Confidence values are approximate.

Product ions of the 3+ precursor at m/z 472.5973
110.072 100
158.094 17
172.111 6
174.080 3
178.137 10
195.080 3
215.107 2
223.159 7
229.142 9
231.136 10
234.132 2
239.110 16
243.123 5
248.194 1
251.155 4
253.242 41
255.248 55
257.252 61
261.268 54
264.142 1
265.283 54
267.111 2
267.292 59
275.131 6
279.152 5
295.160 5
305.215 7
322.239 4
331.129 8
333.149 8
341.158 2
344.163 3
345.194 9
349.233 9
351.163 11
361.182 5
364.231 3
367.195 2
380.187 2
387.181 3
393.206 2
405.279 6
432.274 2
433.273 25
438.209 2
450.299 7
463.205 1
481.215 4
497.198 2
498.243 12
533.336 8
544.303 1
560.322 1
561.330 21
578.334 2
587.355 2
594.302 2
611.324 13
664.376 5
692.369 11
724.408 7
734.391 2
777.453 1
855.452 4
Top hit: (+304.21)-QQMLLHEGR (secure, 99%)
Modified residues: a TMTpro tag on the N-terminus
Calculated monoisotopic mass: 1414.7676 Da
Mass error: +1.8 ppm
Cleavages seen: 6 of 8
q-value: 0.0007
Protein's organism: Cricetulus griseus
Neutral mass: 1414.770 Da
Order not shown by the fragments: E7-R9
Annotation: 110.072 = immonium H, 158.094 = y1-NH3+, 305.215 = cleaved tag, 361.182 = y3+, 364.231 = internal-LLH, 405.279 = a1+, 433.273 = b1+, 481.215 = y4-NH3+, 498.243 = y4+, 533.336 = a2+, 544.303 = b2-NH3+, 561.330 = b2+, 594.302 = y5-NH3+, 611.324 = y5+, 664.376 = a3+, 692.369 = b3+, 724.408 = y6+, 855.452 = y7+

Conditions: Sample origin: Cricetulus griseus. The sample: run type: fraction series; strain: CHO-K1 GS; material: cells; extract: tryptic peptides, high pH reversed-phase fraction; fraction: fraction 2. Digested with trypsin. The instrument was timsTOF Pro.